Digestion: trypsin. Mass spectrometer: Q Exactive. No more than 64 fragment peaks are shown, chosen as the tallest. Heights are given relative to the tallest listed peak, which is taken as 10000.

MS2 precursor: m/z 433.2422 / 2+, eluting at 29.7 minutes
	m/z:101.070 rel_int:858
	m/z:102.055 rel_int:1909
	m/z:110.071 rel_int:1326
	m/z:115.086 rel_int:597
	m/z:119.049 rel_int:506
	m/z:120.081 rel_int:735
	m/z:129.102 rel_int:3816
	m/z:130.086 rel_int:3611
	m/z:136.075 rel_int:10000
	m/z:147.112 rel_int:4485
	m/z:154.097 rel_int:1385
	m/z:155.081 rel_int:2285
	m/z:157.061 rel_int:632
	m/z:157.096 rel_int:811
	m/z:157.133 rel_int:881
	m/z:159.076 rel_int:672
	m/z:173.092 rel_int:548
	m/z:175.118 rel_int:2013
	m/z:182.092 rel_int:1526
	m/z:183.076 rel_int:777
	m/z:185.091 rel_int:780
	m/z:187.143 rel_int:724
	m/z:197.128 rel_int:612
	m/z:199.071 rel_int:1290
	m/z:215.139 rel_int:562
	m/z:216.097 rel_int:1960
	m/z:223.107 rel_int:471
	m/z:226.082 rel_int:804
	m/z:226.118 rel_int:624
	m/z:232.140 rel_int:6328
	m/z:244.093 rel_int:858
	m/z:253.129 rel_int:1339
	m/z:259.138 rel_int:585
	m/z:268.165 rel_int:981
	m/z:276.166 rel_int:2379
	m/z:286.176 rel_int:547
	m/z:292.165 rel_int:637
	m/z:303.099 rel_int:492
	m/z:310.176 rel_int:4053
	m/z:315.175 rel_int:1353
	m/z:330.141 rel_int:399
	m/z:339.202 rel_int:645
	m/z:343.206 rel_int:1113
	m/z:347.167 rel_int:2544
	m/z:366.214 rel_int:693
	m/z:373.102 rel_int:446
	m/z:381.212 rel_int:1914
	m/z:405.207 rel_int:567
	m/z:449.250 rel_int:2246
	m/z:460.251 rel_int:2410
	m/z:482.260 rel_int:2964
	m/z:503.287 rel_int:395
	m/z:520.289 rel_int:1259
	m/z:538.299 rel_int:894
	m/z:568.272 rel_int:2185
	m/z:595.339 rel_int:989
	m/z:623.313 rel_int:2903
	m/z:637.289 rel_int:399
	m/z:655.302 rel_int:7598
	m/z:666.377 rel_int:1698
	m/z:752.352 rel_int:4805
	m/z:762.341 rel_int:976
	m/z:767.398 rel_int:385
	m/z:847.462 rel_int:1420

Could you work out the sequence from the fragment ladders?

Since the precursor at m/z 433.2422 has charge 2+, its neutral mass is 864.470 Da.

Here is the y series, read from the C-terminus and starting from water plus a proton (19.018):
y1 147.112: +128.094 = K
y2 310.176: +163.064 = Y
y3 381.212: +71.036 = A
y4 482.260: +101.048 = T
y5 595.339: +113.079 = L/I
y6 666.377: +71.038 = A
From: last y ion; to: whole peptide (MH+); difference: 199.10 = a gap (could be A + Q, in either order)

So far the sequence reads <gap 199.10>ALTAYK, with masses in place of the unread parts. L is written for L/I.

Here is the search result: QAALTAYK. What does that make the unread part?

The gap of 199.10 is QA, calculated 199.096.
The whole peptide comes to 864.471 Da, against 864.470 measured.

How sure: 99%
Ions assigned:
* 101.070 = a1
* 129.102 = y1-H2O
* 130.086 = y1-NH3
* 136.075 = imm Y
* 147.112 = y1
* 182.092 = b2-H2O
* 183.076 = b2-NH3
* 253.129 = b3-H2O
* 268.165 = int(ALT-H2O)
* 286.176 = int(ALT)
* 292.165 = y2-H2O
* 310.176 = y2
* 366.214 = b4-H2O
* 381.212 = y3
* 482.260 = y4
* 538.299 = b6-H2O
* 595.339 = y5
* 666.377 = y6
Likely interfering peptide: IPSYETR [z=2] - y1 175.118, y2 276.166, y3 405.207, y4 568.272, y5 655.302, y6 752.352